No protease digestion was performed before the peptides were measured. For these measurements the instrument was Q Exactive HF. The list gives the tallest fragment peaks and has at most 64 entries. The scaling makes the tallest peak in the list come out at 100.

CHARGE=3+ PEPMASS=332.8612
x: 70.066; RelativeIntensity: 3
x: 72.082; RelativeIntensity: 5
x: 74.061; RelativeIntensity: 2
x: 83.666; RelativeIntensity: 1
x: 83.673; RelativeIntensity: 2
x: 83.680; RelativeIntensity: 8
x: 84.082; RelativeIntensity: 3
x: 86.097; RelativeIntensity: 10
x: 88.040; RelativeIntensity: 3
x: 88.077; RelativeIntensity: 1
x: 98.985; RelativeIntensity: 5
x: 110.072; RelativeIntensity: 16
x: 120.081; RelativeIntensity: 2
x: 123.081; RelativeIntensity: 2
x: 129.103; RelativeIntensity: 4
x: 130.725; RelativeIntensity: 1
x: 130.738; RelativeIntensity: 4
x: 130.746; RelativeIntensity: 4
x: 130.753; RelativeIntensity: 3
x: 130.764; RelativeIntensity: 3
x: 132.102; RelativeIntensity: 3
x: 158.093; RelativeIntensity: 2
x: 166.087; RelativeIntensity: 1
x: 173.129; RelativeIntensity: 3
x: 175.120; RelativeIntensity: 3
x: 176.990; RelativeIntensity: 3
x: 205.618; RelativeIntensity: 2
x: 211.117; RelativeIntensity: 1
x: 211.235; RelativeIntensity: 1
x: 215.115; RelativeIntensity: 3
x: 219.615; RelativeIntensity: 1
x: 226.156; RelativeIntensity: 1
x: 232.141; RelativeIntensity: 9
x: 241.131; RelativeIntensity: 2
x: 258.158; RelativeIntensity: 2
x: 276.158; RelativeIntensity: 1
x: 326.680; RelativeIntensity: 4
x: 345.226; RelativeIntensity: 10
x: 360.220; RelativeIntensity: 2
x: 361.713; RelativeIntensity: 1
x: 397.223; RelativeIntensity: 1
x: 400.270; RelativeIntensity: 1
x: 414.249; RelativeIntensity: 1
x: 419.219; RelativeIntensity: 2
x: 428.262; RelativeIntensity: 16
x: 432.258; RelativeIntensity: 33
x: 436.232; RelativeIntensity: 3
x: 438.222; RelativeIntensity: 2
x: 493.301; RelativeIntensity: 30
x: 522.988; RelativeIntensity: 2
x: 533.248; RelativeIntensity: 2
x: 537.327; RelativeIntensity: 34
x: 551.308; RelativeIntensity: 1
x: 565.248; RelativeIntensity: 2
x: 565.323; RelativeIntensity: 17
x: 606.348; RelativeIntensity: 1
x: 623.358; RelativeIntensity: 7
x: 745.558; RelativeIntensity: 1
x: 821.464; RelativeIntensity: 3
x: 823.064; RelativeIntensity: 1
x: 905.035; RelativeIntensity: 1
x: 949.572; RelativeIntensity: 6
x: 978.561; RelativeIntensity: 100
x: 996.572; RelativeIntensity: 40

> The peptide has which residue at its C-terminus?
R, arginine.

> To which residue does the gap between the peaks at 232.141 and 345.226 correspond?
A difference of 113.085 is observed; it matches leucine or isoleucine (L/I), residue mass 113.084.

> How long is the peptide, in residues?
9 residues.

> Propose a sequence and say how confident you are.
TRLGHSIGR
Assignment confidence: 0.99

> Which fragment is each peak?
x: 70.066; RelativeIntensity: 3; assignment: ?
x: 72.082; RelativeIntensity: 5; assignment: ?
x: 74.061; RelativeIntensity: 2; assignment: a1
x: 83.666; RelativeIntensity: 1; assignment: ?
x: 83.673; RelativeIntensity: 2; assignment: ?
x: 83.680; RelativeIntensity: 8; assignment: ?
x: 84.082; RelativeIntensity: 3; assignment: ?
x: 86.097; RelativeIntensity: 10; assignment: Imm-L/I
x: 88.040; RelativeIntensity: 3; assignment: ?
x: 88.077; RelativeIntensity: 1; assignment: ?
x: 98.985; RelativeIntensity: 5; assignment: ?
x: 110.072; RelativeIntensity: 16; assignment: Imm-H
x: 120.081; RelativeIntensity: 2; assignment: ?
x: 123.081; RelativeIntensity: 2; assignment: ?
x: 129.103; RelativeIntensity: 4; assignment: ?
x: 130.725; RelativeIntensity: 1; assignment: ?
x: 130.738; RelativeIntensity: 4; assignment: ?
x: 130.746; RelativeIntensity: 4; assignment: ?
x: 130.753; RelativeIntensity: 3; assignment: ?
x: 130.764; RelativeIntensity: 3; assignment: ?
x: 132.102; RelativeIntensity: 3; assignment: ?
x: 158.093; RelativeIntensity: 2; assignment: y1-NH3
x: 166.087; RelativeIntensity: 1; assignment: ?
x: 173.129; RelativeIntensity: 3; assignment: ?
x: 175.120; RelativeIntensity: 3; assignment: y1
x: 176.990; RelativeIntensity: 3; assignment: ?
x: 205.618; RelativeIntensity: 2; assignment: ?
x: 211.117; RelativeIntensity: 1; assignment: ?
x: 211.235; RelativeIntensity: 1; assignment: ?
x: 215.115; RelativeIntensity: 3; assignment: y2-NH3
x: 219.615; RelativeIntensity: 1; assignment: ?
x: 226.156; RelativeIntensity: 1; assignment: ?
x: 232.141; RelativeIntensity: 9; assignment: y2
x: 241.131; RelativeIntensity: 2; assignment: b2-NH3
x: 258.158; RelativeIntensity: 2; assignment: b2
x: 276.158; RelativeIntensity: 1; assignment: y5-H2O++
x: 326.680; RelativeIntensity: 4; assignment: b6++
x: 345.226; RelativeIntensity: 10; assignment: y3
x: 360.220; RelativeIntensity: 2; assignment: ?
x: 361.713; RelativeIntensity: 1; assignment: ?
x: 397.223; RelativeIntensity: 1; assignment: ?
x: 400.270; RelativeIntensity: 1; assignment: a4
x: 414.249; RelativeIntensity: 1; assignment: y4-H2O
x: 419.219; RelativeIntensity: 2; assignment: ?
x: 428.262; RelativeIntensity: 16; assignment: b4
x: 432.258; RelativeIntensity: 33; assignment: y4
x: 436.232; RelativeIntensity: 3; assignment: ?
x: 438.222; RelativeIntensity: 2; assignment: ?
x: 493.301; RelativeIntensity: 30; assignment: ?
x: 522.988; RelativeIntensity: 2; assignment: ?
x: 533.248; RelativeIntensity: 2; assignment: ?
x: 537.327; RelativeIntensity: 34; assignment: a5
x: 551.308; RelativeIntensity: 1; assignment: y5-H2O
x: 565.248; RelativeIntensity: 2; assignment: ?
x: 565.323; RelativeIntensity: 17; assignment: b5
x: 606.348; RelativeIntensity: 1; assignment: ?
x: 623.358; RelativeIntensity: 7; assignment: ?
x: 745.558; RelativeIntensity: 1; assignment: ?
x: 821.464; RelativeIntensity: 3; assignment: ?
x: 823.064; RelativeIntensity: 1; assignment: ?
x: 905.035; RelativeIntensity: 1; assignment: ?
x: 949.572; RelativeIntensity: 6; assignment: ?
x: 978.561; RelativeIntensity: 100; assignment: ?
x: 996.572; RelativeIntensity: 40; assignment: precursor

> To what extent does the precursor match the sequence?
theoretical_mz=332.8614; error=-0.7 ppm.

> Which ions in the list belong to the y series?
y1, y2, y3 and y4.

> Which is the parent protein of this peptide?
Ribosome production factor 1 (RPF1, Q9H9Y2), residues 253 to 261.

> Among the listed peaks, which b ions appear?
b2, b4, b5 and b6.